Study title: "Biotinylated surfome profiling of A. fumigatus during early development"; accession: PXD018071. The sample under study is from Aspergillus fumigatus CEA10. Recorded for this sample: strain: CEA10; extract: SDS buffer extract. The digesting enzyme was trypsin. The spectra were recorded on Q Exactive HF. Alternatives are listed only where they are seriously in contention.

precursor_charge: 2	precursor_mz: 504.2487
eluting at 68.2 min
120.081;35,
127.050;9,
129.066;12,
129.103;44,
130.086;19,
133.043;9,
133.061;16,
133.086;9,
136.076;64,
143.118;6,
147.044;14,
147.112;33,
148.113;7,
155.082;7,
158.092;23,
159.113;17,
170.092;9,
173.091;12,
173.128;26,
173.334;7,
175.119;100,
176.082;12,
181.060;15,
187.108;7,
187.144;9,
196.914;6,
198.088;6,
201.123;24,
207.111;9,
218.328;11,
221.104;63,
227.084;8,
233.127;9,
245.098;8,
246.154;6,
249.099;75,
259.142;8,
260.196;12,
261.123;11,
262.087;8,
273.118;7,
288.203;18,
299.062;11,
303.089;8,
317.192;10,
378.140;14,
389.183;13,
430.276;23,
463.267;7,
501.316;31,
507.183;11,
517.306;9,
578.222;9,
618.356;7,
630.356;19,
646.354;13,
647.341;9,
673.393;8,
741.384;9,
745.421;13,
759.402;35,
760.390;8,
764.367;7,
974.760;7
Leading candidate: [-17.0265]-QHEEALAAR (very high, 99%)
Molecular formula: C42H66N14O15; Monoisotopic mass: 1006.4832 Da; Mass error: -0.4 ppm; Matched intensity: 39%; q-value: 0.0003; Protein match: Eukaryotic translation initiation factor 5B (KXV57_009449, A0A8H4ICF4); Position in protein: 461-469; Organism: Aspergillus fumigatus; Measured neutral mass: 1006.483 Da
Fragment ions: 158.092 is y1-NH3, 175.119 is y1, 221.104 is a2, 246.154 is y2, 249.099 is b2, 317.192 is y3, 378.140 is b3, 430.276 is y4, 501.316 is y5, 507.183 is b4, 578.222 is b5, 630.356 is y6, 741.384 is y7-H2O, 759.402 is y7